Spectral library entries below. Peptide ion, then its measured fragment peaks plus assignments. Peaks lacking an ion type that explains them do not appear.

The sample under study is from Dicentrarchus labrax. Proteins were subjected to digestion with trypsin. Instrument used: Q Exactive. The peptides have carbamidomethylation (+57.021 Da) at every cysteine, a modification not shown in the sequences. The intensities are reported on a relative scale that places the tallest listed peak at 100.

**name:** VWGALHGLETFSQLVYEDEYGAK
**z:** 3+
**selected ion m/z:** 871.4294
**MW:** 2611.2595
|m/z (Th)|int [%]|label|
|:---|:---|:---|
|216.098|19|int. SQ|
|218.150|14|y2+|
|245.077|8|int. ED|
|258.160|14|a2+|
|275.171|22|y3+|
|286.155|15|b2+|
|293.113|8|int. YE|
|329.182|7|int. SQL|
|408.140|10|int. YED|
|438.235|30|y4+|
|567.278|18|y5+|
|682.304|25|y6+|
|793.331|24|y7-H2O+|
|811.347|31|y7+|
|834.461|12|b8+|
|963.505|16|b9+|
|974.409|100|y8+|
|1046.539|19|b10-H2O+|
|1064.552|16|b10+|
|1073.479|61|y9+|
|1186.562|24|y10+|
|1193.614|7|b11-H2O+|
|1211.622|9|b11+|
|1280.642|11|b12-H2O+|
|1298.657|8|b12+|
|1426.711|12|b13+|
END
Assignment confidence: almost certain, 99%

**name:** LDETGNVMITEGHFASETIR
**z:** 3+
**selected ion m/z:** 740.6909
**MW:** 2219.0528
|m/z (Th)|int [%]|label|
|:---|:---|:---|
|172.072|18|int. GN|
|175.119|19|y1+|
|201.123|54|a2+|
|217.082|10|int. SE|
|229.118|78|b2+|
|245.077|22|int. DE|
|271.140|28|int. GNV|
|273.119|16|int. TGN|
|346.124|13|int. DET|
|358.161|11|b3+|
|372.188|11|int. TGNV|
|389.250|14|y3+|
|605.325|26|y5+|
|624.303|30|y11++|
|676.362|46|y6+|
|680.845|18|y12++|
|746.365|30|y13++|
|823.431|55|y7+|
|960.489|22|y8+|
|1017.511|61|y9+|
|1146.554|34|y10+|
|1247.601|100|y11+|
|1360.686|43|y12+|
|1491.725|38|y13+|
END
Assignment confidence: almost certain, 99%

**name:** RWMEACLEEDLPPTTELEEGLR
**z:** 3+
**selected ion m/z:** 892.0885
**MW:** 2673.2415
|m/z (Th)|int [%]|label|
|:---|:---|:---|
|243.134|7|int. LE|
|345.225|10|y3+|
|603.268|9|b4+|
|621.322|70|y11++|
|674.307|15|b5+|
|716.392|12|y6+|
|834.333|21|b6+|
|919.427|13|a7+|
|946.482|6|y8+|
|947.419|13|b7+|
|1047.531|12|y9+|
|1076.461|13|b8+|
|1144.581|46|y10+|
|1241.637|94|y11+|
|1303.520|10|b10-NH3+|
|1320.534|100|b10+|
|1405.629|7|a11+|
|1433.609|34|b11+|
END
Assignment confidence: almost certain, 98%

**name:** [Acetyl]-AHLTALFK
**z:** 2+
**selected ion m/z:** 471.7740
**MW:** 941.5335
|m/z (Th)|int [%]|label|
|:---|:---|:---|
|84.081|43|immonium K-NH3|
|86.097|62|immonium L/I|
|110.072|100|immonium H|
|120.081|82|immonium F|
|129.102|48|y1-H2O+|
|130.086|41|y1-NH3+|
|147.113|49|y1+|
|223.119|7|a2+|
|223.155|7|int. HL-CO|
|251.114|67|b2+|
|251.150|11|int. HL|
|268.165|9|int. LTA-H2O|
|276.171|6|y2-H2O+|
|286.176|12|int. LTA|
|294.181|32|y2+|
|336.202|5|a3+|
|364.198|20|b3+|
|407.265|5|y3+|
|415.251|19|y7++|
|423.235|3|int. HLTA|
|447.235|14|b4-H2O+|
|462.768|6|precursor-H2O++|
|465.246|11|b4+|
|478.302|3|y4+|
|518.272|36|b5-H2O+|
|536.281|23|b5+|
|579.350|12|y5+|
|631.357|3|b6-H2O+|
|649.365|6|b6+|
|692.435|12|y6+|
END
Assignment confidence: almost certain, 99%

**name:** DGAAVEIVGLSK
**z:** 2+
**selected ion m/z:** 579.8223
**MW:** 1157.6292
|m/z (Th)|int [%]|label|
|:---|:---|:---|
|84.045|12|immonium E-H2O|
|84.081|10|immonium K-NH3|
|86.097|62|immonium L/I|
|88.040|7|a1+|
|102.055|14|immonium E|
|129.102|11|y1-H2O+|
|143.118|14|int. AV-CO|
|145.061|10|a2+|
|147.113|11|y1+|
|171.113|10|int. AV|
|173.056|71|b2+|
|201.123|9|int. LS|
|216.098|13|a3+|
|229.118|8|int. VE|
|234.145|22|y2+|
|244.093|100|b3+|
|300.155|7|int. AVE|
|315.130|40|b4+|
|347.229|7|y3+|
|399.224|9|int. EIVG|
|404.250|33|y4+|
|503.318|26|y5+|
|616.402|19|y6+|
|727.434|7|y7-H2O+|
|745.444|43|y7+|
|844.513|27|y8+|
|915.549|14|y9+|
END
Assignment confidence: almost certain, 99%